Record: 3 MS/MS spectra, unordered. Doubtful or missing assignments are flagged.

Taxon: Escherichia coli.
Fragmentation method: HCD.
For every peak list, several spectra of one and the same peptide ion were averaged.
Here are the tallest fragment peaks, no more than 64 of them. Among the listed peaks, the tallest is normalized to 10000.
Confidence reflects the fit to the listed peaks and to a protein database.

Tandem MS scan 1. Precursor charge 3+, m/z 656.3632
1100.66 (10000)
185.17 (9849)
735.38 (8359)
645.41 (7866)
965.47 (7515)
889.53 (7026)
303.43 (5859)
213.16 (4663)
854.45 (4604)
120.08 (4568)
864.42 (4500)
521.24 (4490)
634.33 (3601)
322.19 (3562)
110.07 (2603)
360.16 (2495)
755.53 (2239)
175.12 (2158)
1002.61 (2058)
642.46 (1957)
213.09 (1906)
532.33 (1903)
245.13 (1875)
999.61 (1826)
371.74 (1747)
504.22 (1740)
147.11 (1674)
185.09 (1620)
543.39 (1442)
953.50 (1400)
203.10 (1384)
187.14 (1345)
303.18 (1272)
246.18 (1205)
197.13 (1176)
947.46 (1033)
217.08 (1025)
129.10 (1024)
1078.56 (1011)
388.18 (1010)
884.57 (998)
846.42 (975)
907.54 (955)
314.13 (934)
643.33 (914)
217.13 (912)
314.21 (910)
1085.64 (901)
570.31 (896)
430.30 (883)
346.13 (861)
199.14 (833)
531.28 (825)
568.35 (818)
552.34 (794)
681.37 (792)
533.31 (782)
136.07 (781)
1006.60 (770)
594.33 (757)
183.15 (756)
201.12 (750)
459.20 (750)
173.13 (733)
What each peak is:
110.07,immonium H
120.08,immonium F
175.12,y1
217.13,internal PF-CO
245.13,internal PF
303.18,y2
314.21,b6-H2O²⁺
322.19,b3
371.74,b7²⁺
504.22,y3-NH3
521.24,y3
532.33,b5
552.34,b10²⁺
568.35,internal PIIPF
634.33,y4
645.41,b6
735.38,y5
846.42,y6-H2O
864.42,y6
889.53,b8
947.46,y7-H2O
965.47,y7
1002.61,b9
1078.56,y8
1085.64,b10-H2O
Possible peptides: {"LAHPIIPFITETIW[+31.9898]QR": 0.99}
Order taken from the database: L1-H3, P4-I5

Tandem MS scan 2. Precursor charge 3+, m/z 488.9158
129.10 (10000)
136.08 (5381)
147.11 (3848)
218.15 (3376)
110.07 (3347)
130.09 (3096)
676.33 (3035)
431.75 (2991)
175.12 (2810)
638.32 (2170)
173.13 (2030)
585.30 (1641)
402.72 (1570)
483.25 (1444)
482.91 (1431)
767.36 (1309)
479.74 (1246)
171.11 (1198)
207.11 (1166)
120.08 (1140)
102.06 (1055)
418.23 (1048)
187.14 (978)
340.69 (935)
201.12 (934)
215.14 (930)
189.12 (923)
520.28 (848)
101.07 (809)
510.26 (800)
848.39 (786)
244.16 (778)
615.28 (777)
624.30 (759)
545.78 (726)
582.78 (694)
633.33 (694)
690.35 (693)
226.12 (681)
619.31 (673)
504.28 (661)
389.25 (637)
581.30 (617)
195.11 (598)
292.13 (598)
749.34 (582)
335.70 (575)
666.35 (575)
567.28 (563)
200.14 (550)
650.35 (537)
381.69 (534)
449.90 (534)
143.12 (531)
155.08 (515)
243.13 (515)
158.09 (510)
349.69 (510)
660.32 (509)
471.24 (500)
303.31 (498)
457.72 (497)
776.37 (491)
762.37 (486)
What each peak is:
102.06,immonium E
129.10,y1-H2O
130.09,y1-NH3
136.08,immonium Y
147.11,y1
200.14,y2-H2O
201.12,y2-NH3
218.15,y2
292.13,internal GYA
340.69,b5-H2O²⁺
349.69,b5²⁺
418.23,y4
482.91,p-H2O³⁺
483.25,p-NH3³⁺
567.28,b4-H2O
581.30,y5
585.30,b4
624.30,b10²⁺
638.32,y6
749.34,y7-H2O
767.36,y7
Possible peptides: {"[+42.0106]-EREKLEGYAEAK": 0.50, "EREK[+42.0106]LEGYAEAK": 0.45}
Localization is not certain.

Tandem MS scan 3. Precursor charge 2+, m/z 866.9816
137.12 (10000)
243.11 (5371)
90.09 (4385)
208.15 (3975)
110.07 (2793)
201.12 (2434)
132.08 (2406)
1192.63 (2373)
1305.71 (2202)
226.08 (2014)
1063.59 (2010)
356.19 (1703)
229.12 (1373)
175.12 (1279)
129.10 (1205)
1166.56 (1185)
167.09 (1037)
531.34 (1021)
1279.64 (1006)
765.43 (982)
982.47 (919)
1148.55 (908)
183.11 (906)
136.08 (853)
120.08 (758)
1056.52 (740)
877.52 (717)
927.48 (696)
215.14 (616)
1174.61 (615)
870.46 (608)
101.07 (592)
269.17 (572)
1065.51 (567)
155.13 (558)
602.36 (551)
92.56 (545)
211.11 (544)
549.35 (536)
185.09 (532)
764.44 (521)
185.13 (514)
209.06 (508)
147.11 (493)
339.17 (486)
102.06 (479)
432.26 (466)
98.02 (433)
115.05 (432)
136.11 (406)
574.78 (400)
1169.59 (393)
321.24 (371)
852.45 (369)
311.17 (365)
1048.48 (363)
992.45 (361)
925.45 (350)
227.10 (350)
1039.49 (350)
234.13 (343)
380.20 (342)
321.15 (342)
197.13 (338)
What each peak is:
102.06,a1
137.12,y1-H2O
155.13,y1
201.12,a2
211.11,b2-H2O
229.12,b2
269.17,y2
380.20,y3-H2O
764.44,y6
877.52,y7
1063.59,y9
1174.61,y10-H2O
1192.63,y10
1305.71,y11
Possible peptides: {"EVAKIEGEISR[+10.0083]IENK[+8.0142]": 0.99}
Order taken from the database: E1-V2, A3-K4, G7-E8, S10-E13